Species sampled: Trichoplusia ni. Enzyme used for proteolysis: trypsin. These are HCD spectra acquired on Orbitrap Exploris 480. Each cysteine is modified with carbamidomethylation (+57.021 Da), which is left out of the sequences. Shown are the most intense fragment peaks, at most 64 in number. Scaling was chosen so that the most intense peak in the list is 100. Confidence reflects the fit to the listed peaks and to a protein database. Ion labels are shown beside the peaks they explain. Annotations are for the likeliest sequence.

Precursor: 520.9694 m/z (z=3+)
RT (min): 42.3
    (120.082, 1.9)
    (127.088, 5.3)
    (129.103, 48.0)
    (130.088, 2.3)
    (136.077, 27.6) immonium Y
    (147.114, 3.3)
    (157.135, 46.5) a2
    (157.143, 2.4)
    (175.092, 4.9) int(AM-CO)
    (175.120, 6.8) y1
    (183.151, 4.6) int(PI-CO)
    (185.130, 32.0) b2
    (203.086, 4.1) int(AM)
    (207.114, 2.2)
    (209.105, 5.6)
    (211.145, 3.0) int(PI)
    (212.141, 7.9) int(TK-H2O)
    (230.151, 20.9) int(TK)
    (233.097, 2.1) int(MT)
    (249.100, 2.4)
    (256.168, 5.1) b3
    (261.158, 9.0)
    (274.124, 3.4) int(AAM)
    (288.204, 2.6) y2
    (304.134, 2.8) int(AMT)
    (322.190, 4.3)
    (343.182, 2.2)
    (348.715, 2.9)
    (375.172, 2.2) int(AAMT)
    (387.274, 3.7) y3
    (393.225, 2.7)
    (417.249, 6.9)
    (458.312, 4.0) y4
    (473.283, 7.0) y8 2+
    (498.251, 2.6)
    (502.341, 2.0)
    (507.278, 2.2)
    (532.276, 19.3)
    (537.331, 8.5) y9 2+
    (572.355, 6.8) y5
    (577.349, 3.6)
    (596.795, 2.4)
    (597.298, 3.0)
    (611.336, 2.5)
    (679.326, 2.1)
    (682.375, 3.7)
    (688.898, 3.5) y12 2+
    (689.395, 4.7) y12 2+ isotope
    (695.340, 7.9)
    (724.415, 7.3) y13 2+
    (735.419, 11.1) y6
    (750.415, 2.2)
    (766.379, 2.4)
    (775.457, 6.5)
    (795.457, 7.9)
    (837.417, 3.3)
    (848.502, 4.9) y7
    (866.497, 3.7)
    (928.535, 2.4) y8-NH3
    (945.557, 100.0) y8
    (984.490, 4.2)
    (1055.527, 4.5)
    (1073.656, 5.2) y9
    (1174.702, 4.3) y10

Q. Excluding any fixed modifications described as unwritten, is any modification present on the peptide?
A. No reportable modification.

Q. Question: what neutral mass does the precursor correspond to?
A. From (m/z − 1.00728) × 3 we get 1559.886 Da.

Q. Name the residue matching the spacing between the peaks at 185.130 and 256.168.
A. A difference of 71.038 is observed; it matches alanine (A), residue mass 71.037.

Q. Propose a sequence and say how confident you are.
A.
1. LAAMTKPIYNAVIR (high)

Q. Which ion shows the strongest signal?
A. For m/z 945.557, the assignment is y8: the last 8 residues (PIYNAVIR), charge 1+.